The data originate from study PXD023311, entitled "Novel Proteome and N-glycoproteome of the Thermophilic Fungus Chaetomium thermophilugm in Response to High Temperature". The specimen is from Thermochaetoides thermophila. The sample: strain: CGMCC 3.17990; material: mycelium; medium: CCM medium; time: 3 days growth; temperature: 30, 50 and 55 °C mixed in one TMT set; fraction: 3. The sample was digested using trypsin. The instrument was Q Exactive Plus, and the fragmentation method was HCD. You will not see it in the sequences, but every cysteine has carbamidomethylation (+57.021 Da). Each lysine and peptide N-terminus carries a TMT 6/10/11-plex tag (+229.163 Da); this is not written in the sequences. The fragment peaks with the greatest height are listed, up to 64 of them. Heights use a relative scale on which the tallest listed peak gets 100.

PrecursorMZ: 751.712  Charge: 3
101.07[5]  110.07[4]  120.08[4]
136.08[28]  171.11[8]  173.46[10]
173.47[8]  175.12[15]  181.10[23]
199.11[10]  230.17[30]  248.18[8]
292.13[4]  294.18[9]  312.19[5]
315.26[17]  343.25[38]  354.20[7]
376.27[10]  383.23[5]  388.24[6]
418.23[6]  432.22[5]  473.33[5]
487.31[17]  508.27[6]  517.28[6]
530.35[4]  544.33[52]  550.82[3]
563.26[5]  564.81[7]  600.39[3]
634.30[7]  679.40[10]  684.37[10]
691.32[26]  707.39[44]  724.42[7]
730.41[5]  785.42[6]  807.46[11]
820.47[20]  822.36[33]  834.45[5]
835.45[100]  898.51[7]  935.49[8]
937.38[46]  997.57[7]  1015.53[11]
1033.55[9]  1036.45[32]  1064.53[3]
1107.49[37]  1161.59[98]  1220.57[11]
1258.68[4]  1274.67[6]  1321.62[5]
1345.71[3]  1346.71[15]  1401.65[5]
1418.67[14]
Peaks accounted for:
ion	m/z
y1+	175.12
y3+	432.22
y4+	563.26
y5+	634.30
y6+	691.32
y7+	822.36
y8+	937.38
y9+	1036.45
y10+	1107.49
y11+	1220.57
y12+	1321.62
y13+	1418.67
b2+	388.24
b3+	487.31
b4+	544.33
b5+	707.39
b6+	835.45
b8+	1033.55
y13-NH3+	1401.65
b8-H2O+	1015.53
a5+	679.40
a6+	807.46
int. AV	171.11
int. PT-H2O	181.10
int. PT	199.11
int. YQ	292.13
int. PTL-H2O	294.18
int. PTL	312.19
int. PTLA	383.23
Imm-Q	101.07
Imm-Y	136.08
tag ion	230.17
Possible sequences: {"SAVGYQPTLAVDMGAMQER": "99%"}
Matched intensity: 64% | Bond coverage: 16 of 18 | Protein's organism: Chaetomium thermophilum | Specificity: one end was not made by the enzyme | Order not fixed by the main ion series: S1-A2, Q17-E18